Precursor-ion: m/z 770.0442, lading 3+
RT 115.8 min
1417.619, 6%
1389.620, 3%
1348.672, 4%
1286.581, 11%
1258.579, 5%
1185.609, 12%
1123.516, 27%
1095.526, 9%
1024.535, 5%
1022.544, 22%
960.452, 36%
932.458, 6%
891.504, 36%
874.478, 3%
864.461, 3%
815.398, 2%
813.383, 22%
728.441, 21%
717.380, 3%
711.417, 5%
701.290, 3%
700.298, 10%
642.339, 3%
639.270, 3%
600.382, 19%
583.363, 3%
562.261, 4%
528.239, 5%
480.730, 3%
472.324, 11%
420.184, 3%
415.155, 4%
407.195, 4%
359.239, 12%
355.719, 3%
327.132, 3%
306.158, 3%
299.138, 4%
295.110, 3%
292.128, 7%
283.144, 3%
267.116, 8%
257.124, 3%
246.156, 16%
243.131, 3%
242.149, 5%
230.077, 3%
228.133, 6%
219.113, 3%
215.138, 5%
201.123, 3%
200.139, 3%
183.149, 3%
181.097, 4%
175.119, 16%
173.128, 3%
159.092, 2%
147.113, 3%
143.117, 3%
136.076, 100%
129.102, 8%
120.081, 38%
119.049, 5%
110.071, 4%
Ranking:
* [+57.0215]-ADNRGELFYYMYQQILAR (prob. 25%)
* ADNRGE[+57.0215]LFYYMYQQILAR (prob. 20%)
* AD[+57.0215]NRGELFYYMYQQILAR (prob. 15%)
* another sequence or form (prob. 40%)
Observed mass: 2307.111 Da
Interpreted peaks, taking the likeliest candidate:
1417.619, 6% b11
1389.620, 3% a11
1348.672, 4% y10
1286.581, 11% b10
1258.579, 5% a10
1185.609, 12% y9
1123.516, 27% b9
1095.526, 9% a9
1024.535, 5% unassigned
1022.544, 22% y8
960.452, 36% b8
932.458, 6% a8
891.504, 36% y7
874.478, 3% y7-NH3
864.461, 3% unassigned
815.398, 2% unassigned
813.383, 22% b7
728.441, 21% y6
717.380, 3% unassigned
711.417, 5% y6-NH3
701.290, 3% unassigned
700.298, 10% b6
642.339, 3% unassigned
639.270, 3% unassigned
600.382, 19% y5
583.363, 3% unassigned
562.261, 4% b9++
528.239, 5% unassigned
480.730, 3% b8++
472.324, 11% y4
420.184, 3% internal-YQQ
415.155, 4% unassigned
407.195, 4% b7++
359.239, 12% y3
355.719, 3% unassigned
327.132, 3% internal-YY
306.158, 3% unassigned
299.138, 4% internal-YY-CO
295.110, 3% internal-YM
292.128, 7% internal-YQ
283.144, 3% unassigned
267.116, 8% internal-YM-CO
257.124, 3% internal-QQ
246.156, 16% y2
243.131, 3% internal-EL
242.149, 5% internal-QI
230.077, 3% internal-DN
228.133, 6% unassigned
219.113, 3% unassigned
215.138, 5% internal-EL-CO
201.123, 3% unassigned
200.139, 3% unassigned
183.149, 3% unassigned
181.097, 4% unassigned
175.119, 16% y1
173.128, 3% unassigned
159.092, 2% unassigned
147.113, 3% unassigned
143.117, 3% unassigned
136.076, 100% imm(Y)
129.102, 8% unassigned
120.081, 38% imm(F)
119.049, 5% unassigned
110.071, 4% unassigned

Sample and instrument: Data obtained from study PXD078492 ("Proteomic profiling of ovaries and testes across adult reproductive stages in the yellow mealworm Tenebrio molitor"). The sample was obtained from Tenebrio molitor. Enzymatic digestion was performed using trypsin. How were the spectra acquired? On Q Exactive HF, using HCD.